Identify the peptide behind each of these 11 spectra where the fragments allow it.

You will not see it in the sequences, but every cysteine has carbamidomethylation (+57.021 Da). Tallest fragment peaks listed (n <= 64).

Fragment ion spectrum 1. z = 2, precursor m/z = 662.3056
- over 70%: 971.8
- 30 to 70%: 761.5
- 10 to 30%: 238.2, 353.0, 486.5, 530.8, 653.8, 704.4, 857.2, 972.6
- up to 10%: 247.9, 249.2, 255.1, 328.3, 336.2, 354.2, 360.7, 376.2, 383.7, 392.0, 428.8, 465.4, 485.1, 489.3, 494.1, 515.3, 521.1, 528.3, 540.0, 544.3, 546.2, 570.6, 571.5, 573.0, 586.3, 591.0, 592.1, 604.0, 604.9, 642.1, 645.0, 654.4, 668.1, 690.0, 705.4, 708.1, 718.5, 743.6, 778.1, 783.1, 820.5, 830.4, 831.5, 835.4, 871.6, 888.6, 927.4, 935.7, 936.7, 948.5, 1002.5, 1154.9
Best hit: S(ph)GQPLGSQLNSR 90%
Chemical formula: C50H87N18O22P; Mass error: -1.0 ppm; Intensity explained: 50%; Cleavages seen: 5 of 11
Matched peaks:
971.8: y9
761.5: y7
486.5: y9^2
972.6: y9 isotope
353.0: b3
704.4: y6
336.2: b3-NH3
255.1: b3-H3PO4
546.2: b5-NH3
376.2: y3
705.4: y6 isotope
948.5: b9
489.3: y4
465.4: b5-H3PO4
354.2: b3 isotope
835.4: b8

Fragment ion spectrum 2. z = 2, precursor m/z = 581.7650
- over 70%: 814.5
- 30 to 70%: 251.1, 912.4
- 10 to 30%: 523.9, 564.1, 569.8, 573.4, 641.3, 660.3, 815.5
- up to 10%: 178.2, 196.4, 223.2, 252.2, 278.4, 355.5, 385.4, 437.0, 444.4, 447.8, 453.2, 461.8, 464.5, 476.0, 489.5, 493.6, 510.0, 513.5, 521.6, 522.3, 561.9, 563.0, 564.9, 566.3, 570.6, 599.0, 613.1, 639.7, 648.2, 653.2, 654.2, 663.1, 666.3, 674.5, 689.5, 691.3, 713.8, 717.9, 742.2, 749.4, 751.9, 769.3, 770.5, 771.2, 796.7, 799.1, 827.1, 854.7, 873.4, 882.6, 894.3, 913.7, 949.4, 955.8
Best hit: HLPSSS(ph)ALDR 70%; or HLPS(ph)SSALDR 25%
Matched peaks under the best match:
814.5: y8-H3PO4
251.1: b2
912.4: y8
815.5: y8-H3PO4 isotope
641.3: y5
522.3: b5
223.2: a2
894.3: y8-H2O
873.4: b8

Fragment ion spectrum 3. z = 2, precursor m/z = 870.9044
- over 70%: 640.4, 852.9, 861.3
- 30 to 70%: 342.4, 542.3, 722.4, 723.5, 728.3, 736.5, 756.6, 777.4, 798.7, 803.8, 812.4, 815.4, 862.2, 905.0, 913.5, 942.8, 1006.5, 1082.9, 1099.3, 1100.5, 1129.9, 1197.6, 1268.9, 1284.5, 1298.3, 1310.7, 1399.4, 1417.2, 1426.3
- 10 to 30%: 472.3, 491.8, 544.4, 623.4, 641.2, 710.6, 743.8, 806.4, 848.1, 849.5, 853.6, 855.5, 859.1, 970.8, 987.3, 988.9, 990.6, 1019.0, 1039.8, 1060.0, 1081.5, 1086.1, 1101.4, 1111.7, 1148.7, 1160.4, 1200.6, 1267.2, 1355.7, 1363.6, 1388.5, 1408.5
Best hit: NVTAAS(ph)GSNSDLTTPLL 60%; or NVTAASGS(ph)NSDLTTPLL 20%
Matched peaks under the best match:
1298.3: b13
1399.4: b14
1426.3: y14
1284.5: y12
342.4: y3
1099.3: b12-H3PO4
544.4: y5
1408.5: y14-H2O
1355.7: y13
1200.6: b13-H3PO4

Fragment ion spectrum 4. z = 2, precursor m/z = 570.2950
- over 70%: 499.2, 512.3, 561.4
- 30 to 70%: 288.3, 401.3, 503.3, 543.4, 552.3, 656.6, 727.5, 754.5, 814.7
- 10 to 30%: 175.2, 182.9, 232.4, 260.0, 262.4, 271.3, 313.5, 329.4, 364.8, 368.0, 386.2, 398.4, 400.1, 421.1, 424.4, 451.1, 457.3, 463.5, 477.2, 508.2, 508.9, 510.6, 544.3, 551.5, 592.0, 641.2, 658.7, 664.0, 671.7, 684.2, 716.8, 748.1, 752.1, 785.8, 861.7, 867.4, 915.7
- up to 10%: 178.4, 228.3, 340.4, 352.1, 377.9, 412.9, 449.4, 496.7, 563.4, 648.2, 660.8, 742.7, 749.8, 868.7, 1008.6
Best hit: GS(ph)TSALAALLR 75%; or GST(ph)SALAALLR 15%; or GSTS(ph)ALAALLR 5%
Matched peaks under the best match:
499.2: b6-H3PO4
561.4: parent-H2O^2
754.5: b9-H3PO4
814.7: y8
543.4: y5
656.6: y6
288.3: y2
401.3: y3
727.5: y7
386.2: b5-H3PO4
915.7: y9
271.3: y2-NH3
544.3: y5 isotope
175.2: y1
228.3: b3-H3PO4

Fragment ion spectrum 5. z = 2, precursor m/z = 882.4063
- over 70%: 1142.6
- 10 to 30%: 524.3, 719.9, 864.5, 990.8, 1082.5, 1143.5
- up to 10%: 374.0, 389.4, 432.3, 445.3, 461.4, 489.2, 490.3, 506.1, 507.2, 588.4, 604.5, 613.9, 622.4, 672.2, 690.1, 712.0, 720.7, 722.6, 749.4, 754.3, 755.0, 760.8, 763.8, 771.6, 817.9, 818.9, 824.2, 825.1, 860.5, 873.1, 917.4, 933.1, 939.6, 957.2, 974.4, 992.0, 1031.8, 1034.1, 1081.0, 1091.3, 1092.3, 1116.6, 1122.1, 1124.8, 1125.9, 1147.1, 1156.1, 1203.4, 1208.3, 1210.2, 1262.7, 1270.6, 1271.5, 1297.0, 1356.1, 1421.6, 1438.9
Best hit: TGS(ph)PAQPAGGSVAASAGAAR 80%; or T(ph)GSPAQPAGGSVAASAGAAR 10%
Matched peaks under the best match:
1142.6: y14
524.3: b6-H3PO4
719.9: y17^2
754.3: y18-H3PO4^2
917.4: y11
749.4: b9-H3PO4
445.3: y5
1421.6: y17-NH3
1270.6: y15
1271.5: y15 isotope
860.5: y10

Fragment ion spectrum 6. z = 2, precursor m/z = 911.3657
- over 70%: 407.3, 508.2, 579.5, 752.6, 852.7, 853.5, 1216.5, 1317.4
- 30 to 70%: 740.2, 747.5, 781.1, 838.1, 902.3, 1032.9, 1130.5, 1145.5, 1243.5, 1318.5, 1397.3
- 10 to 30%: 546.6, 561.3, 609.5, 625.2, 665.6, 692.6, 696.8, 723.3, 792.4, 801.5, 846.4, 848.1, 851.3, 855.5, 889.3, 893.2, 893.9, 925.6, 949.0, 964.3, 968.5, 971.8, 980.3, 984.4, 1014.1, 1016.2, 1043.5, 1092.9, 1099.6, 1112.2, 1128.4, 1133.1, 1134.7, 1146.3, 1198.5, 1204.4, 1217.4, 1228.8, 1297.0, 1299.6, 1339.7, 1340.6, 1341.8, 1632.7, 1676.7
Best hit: YGYGS(ph)DDEYIATPYK 99%
Chemical formula: C80H109N16O31P; Mass error: -0.8 ppm; Intensity explained: 51%; Cleavages seen: 8 of 14
Matched peaks:
579.5: y5
752.6: y13-H3PO4^2
407.3: y3
1317.4: b12-H3PO4
508.2: y4
1216.5: b11-H3PO4
902.3: parent-H2O^2
1145.5: b10-H3PO4
1243.5: b10
781.1: y14-H3PO4^2
838.1: b7
740.2: b7-H3PO4
1130.5: b9
1318.5: b12-H3PO4 isotope
1340.6: y12-H3PO4
625.2: b6-H3PO4
801.5: y13^2
561.3: y5-H2O
692.6: y6
723.3: b6
984.4: y8
1099.6: y9
855.5: y7
1217.4: b11-H3PO4 isotope

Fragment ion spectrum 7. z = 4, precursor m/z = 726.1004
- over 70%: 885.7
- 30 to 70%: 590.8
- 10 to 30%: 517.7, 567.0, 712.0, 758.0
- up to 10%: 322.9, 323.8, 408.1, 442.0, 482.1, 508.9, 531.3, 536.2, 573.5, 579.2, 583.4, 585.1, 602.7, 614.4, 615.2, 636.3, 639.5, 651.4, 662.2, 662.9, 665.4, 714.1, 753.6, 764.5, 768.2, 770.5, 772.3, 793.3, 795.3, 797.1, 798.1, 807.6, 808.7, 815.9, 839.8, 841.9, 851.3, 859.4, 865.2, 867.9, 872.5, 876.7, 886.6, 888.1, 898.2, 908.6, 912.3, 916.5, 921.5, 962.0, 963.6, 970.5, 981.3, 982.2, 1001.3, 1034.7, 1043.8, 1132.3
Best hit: SAS(ph)PPPTPFVAPSAVNQDVVSAFEAAHK 50%; or SASPPPT(ph)PFVAPSAVNQDVVSAFEAAHK 20%; or S(ph)ASPPPTPFVAPSAVNQDVVSAFEAAHK 15%
Matched peaks under the best match:
885.7: y17^2
590.8: y17^3
567.0: b11^2
517.7: b11-H3PO4^2
758.0: y14^2
651.4: y12^2
793.3: y15^2
1034.7: b11-H3PO4

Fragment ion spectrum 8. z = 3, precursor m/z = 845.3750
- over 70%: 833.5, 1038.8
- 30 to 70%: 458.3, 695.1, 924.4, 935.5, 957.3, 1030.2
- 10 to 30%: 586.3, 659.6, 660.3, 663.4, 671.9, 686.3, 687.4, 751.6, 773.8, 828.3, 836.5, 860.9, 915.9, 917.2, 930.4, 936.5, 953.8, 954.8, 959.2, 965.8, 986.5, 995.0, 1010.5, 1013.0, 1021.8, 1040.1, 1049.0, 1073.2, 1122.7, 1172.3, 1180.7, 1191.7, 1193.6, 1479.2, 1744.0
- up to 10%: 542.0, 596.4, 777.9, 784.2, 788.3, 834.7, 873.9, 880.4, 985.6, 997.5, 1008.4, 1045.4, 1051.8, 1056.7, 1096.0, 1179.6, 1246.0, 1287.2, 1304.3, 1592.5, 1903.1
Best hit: LPDTM(ox)QDM(ox)GGIQS(ph)IFTTQPWR 90%
Chemical formula: C106H165N28O38PS2; Mass error: +0.5 ppm; Intensity explained: 41%; Cleavages seen: 9 of 20
Matched peaks:
1038.8: b18^2 or b19-H3PO4^2
1030.2: b18-H2O^2
458.3: y3
695.1: b13-H3PO4^2
935.5: y7
924.4: b16^2
660.3: b12^2
586.3: y4
1180.7: b20^2
687.4: y5
917.2: y15^2
751.6: b14-H3PO4^2
663.4: y10-H2O^2
936.5: y7 isotope
873.9: b15^2
596.4: b11^2
788.3: y6
1096.0: y18-H2O^2
1045.4: y17-H2O^2

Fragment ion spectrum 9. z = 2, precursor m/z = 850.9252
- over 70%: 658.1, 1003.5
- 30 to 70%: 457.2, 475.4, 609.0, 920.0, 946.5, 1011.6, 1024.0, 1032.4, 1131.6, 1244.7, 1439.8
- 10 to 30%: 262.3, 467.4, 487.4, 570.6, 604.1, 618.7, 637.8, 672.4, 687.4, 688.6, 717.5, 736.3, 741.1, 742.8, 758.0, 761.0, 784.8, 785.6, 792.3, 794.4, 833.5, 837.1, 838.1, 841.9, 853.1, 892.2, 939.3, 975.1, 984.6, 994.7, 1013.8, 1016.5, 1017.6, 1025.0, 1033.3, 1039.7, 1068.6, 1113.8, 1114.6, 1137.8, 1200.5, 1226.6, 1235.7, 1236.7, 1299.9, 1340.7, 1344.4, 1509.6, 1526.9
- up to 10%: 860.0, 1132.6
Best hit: DELVLQGNDLENVSR 99%
Chemical formula: C70H117N21O28; Mass error: -1.1 ppm; Intensity explained: 34%; Cleavages seen: 10 of 14
Matched peaks:
1003.5: y9
1244.7: y11
1439.8: b13
1131.6: y10
475.4: y4
946.5: y8
457.2: b4
717.5: y6
672.4: y12^2
1526.9: b14
841.9: parent-H2O^2
984.6: b9
1114.6: y10-NH3
262.3: y2
1340.7: b12
1226.6: b11
1132.6: y10 isotope

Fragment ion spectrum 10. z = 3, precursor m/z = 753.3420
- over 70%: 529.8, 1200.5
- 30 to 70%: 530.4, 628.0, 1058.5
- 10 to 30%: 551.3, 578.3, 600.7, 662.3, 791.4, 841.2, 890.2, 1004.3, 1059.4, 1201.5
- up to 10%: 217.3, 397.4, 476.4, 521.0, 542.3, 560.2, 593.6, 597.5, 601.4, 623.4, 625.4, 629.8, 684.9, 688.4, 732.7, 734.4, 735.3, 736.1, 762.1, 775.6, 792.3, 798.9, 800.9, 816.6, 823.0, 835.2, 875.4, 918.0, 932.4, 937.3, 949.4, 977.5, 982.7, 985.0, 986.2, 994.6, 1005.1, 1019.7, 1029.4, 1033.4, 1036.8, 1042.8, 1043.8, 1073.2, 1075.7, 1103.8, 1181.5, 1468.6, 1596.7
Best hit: EAT(ph)PVPEAEPVPAVEWWDR 99%
Chemical formula: C100H145N24O34P; Mass error: -2.3 ppm; Intensity explained: 69%; Cleavages seen: 10 of 18
Matched peaks:
529.8: y8^2
1200.5: b11
1058.5: y8
628.0: y10^2
1004.3: b9
1059.4: y8 isotope
791.4: y5
1201.5: b11 isotope
841.2: y14^2
662.3: y4
578.3: b5
551.3: b10^2
600.7: b11^2 or b12-H3PO4^2
890.2: y6 or y15^2
798.9: b15^2
985.0: b17^2
1029.4: y17^2
560.2: b5-H2O
1005.1: b9 isotope
734.4: b14^2
684.9: b13^2
1033.4: b18-H2O^2
542.3: b10-H2O^2
1596.7: b15
875.4: b8

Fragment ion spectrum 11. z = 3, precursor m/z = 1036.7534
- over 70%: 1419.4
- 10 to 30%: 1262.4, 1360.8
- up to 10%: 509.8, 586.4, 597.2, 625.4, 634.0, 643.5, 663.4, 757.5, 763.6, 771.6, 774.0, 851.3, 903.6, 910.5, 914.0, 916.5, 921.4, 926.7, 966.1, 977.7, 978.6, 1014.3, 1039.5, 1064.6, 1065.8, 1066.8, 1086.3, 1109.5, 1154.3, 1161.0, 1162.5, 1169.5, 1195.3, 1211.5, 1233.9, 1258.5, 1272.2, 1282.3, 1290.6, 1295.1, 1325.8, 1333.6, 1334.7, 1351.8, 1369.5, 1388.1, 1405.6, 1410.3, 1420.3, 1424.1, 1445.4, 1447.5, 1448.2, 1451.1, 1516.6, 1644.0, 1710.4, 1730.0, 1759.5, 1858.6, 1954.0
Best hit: FGLADVDSEDEEEDEDGELY(ph)GAGGSAVPR 45%; or FGLADVDS(ph)EDEEEDEDGELYGAGGSAVPR 10%
Matched peaks under the best match:
1419.4: b27^2
1360.8: y25^2 or b26-H2O^2
1262.4: b23^2
586.4: y6
1169.5: b20^2
625.4: y7-H2O
1290.6: b24^2
916.5: b9-H2O
1014.3: y10
771.6: y9

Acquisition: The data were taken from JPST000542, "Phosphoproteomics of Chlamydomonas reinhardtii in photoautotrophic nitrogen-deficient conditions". The study asks which phosphorylation events depend on the kinase TAR1 in Chlamydomonas reinhardtii under photoautotrophic nitrogen-deficient conditions with air containing 5% CO2. Wild type, the tar1-1 mutant and a third line (C1, probably a complemented line) were sampled at 0, 0.5 and 6 h, with four replicates each, for phosphoproteomics. The protease here was trypsin. Mass spectrometer: LTQ Orbitrap. Low-resolution MS/MS; allow 0.5 m/z on fragment masses.